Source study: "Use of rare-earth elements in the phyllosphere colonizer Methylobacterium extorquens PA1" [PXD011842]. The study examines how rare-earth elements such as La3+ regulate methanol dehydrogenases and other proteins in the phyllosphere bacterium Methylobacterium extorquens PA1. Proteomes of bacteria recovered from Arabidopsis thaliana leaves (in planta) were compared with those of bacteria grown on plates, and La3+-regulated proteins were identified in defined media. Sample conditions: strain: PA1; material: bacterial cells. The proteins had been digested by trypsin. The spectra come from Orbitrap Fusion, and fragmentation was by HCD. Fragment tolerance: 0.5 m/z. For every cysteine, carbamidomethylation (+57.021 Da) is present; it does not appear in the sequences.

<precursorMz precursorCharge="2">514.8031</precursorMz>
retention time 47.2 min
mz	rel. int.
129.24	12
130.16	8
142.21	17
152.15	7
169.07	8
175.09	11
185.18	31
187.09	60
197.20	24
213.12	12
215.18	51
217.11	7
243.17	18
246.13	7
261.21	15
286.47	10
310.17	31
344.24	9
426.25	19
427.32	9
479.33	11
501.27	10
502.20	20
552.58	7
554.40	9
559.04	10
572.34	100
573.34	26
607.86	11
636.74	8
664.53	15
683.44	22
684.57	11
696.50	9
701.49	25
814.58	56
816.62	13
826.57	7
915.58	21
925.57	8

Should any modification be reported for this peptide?
No, there is none to report.

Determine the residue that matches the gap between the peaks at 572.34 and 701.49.
Spacing 129.15 -> glutamate (E), residue mass 129.04.

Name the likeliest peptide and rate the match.
- LTLEPTLNK: 99%

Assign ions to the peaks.
129.24 is y1-H2O; 187.09 is a2; 197.20 is b2-H2O; 215.18 is b2; 243.17 is y2-H2O; 261.21 is y2; 310.17 is b3-H2O; 554.40 is b5; 572.34 is y5; 573.34 is y5 iso1; 683.44 is y6-H2O; 684.57 is y6-H2O iso1; 701.49 is y6; 814.58 is y7; 915.58 is y8

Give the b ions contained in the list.
b2 and b5.